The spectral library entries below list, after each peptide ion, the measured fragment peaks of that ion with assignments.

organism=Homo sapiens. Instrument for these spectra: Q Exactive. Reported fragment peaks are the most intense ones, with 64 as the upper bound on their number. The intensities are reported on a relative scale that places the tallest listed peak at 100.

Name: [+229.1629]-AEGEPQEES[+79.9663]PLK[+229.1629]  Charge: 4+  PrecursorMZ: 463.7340
102.056 30 immonium E
110.072 2
115.087 13
136.076 12
139.087 3
167.082 5
170.045 8
173.150 2
175.119 2
176.160 2
181.097 4
183.149 3
187.071 9 internal EG
195.077 3
198.124 5 internal PQ-CO
207.285 2
207.292 3
207.303 4
209.092 4
223.072 2
226.119 22 internal PQ
230.170 34 tag ion
240.098 3 internal QE-H2O
241.082 3
248.181 6
250.119 8
258.108 2 internal QE
273.213 8 a1
278.114 4
288.643 2
293.635 2
301.208 25 b1
302.640 8
310.103 3
310.140 2
311.645 17
331.255 2
355.162 7 internal EPQ
359.249 3 y1-NH3
375.273 4
376.276 100 y1
379.163 3
402.255 6 a2
406.204 2
407.157 2
430.250 30 b2
441.266 2
459.278 2 a3
469.262 6 b3-H2O
473.329 3
487.272 39 b3
489.361 17 y2
508.202 2
536.200 2
553.224 2
586.414 5 y3
588.320 14 a4
598.304 2 b4-H2O
615.311 2
616.315 25 b4
650.276 2
766.467 2
784.477 4 y5-H3PO4
913.519 3 y6-H3PO4
Probability: 0.99

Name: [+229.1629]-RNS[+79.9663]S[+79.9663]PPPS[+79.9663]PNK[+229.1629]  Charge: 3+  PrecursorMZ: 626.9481
102.055 12
139.087 5
167.082 17
167.118 10
173.150 7
175.119 11
175.156 4
188.159 3
195.076 3
195.113 11
199.072 7
206.362 3
206.385 14
206.388 15
206.401 48
206.412 11
227.066 8
230.170 68 tag ion
248.181 8
250.662 3 b2++
264.135 21
281.125 3
301.207 3
305.685 3
313.243 3
314.096 3
317.199 3
319.682 31
328.700 6 y4-H3PO4++
342.698 3
344.249 9
345.697 3
361.187 22
368.208 8
376.251 3
376.276 62 y1
386.271 3 b1
416.734 10
425.751 10 y6-H3PO4++
434.758 3
473.294 4 y2-NH3
474.279 12 y7-H3PO4++
490.321 14 y2
491.302 14
500.312 4 b2
528.973 4
529.306 12
534.978 4
569.336 12 b3-H3PO4
578.813 3
587.372 63 y3
610.362 3
620.346 8
621.333 11
637.357 3
638.358 100
644.356 3
656.390 18 y4-H3PO4
666.381 4
684.388 40
736.333 9 b4-H3PO4
753.445 27 y5-H3PO4
850.502 3 y6-H3PO4
947.548 4 y7-H3PO4
Probability: 0.99

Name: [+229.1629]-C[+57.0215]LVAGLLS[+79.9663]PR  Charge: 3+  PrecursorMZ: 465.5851
101.071 2
110.072 4
112.087 3 immonium R-NH3
115.087 2
120.081 10
123.081 2
136.076 1
139.087 1
140.082 1
143.118 21 internal VA-CO
155.082 1
158.093 3 y1-NH3
167.082 6
171.113 5 internal VA
173.150 4
175.119 19 y1
176.160 4
183.113 1
195.077 7
199.181 2
230.170 24 tag ion
242.150 4 internal AGL
247.197 5
248.181 2
254.077 5
254.161 1 y2-H2O
255.145 5 y2-NH3
272.172 56 y2
280.165 1
299.191 5
303.108 1
307.140 5
324.167 5 y5-H2O++
325.150 4
341.193 14 y3-H3PO4
343.255 4
352.162 1
362.206 14 a1
369.188 3
376.275 8
389.198 4
390.201 100 b1
392.201 4
412.276 6
420.223 2
437.249 3
439.170 6 y3
454.277 55 y4-H3PO4
473.328 3
475.290 19 a2
502.283 3
503.285 74 b2
505.284 4
552.254 3 y4
567.360 7 y5-H3PO4
574.356 6 a3
602.353 29 b3
624.383 34 y6-H3PO4
673.394 6 b4
695.205 3
695.421 26 y7-H3PO4
713.434 2
722.359 2 y6
730.412 15 b5
Probability: 0.99

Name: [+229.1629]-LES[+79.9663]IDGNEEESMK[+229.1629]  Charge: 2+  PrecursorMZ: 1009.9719
102.056 5 immonium E
109.029 16
110.072 8
115.087 4
136.076 4
138.055 30
141.102 4
144.066 3
145.050 3
168.066 11
169.097 4
173.044 3
173.150 8
175.119 13
175.157 4
176.160 5
186.076 4
186.153 6
188.160 6
204.087 12
225.016 5
227.103 3
229.167 4
230.170 100 tag ion
241.082 4
243.026 16
245.077 3
248.181 12
272.172 18
301.207 4
301.244 11
315.259 11 a1
329.239 15
343.254 18 b1
372.281 4
376.276 45 y1
400.276 23
443.318 4
444.303 4 a2
457.262 4
471.314 14
472.294 15 b2
475.344 9
501.288 5
507.317 9 y2
541.318 15 b3-H3PO4
544.366 3
594.350 11 y3
616.306 4
626.408 3
654.406 6 b4-H3PO4
723.388 3 y4
769.430 16 b5-H3PO4
787.441 4
798.436 3
811.453 3
826.432 11
852.434 4 y5
897.463 6
961.486 4
1108.506 4
1152.542 13 y8
1267.571 4 y9
1449.662 3 y11-H3PO4
Probability: 0.99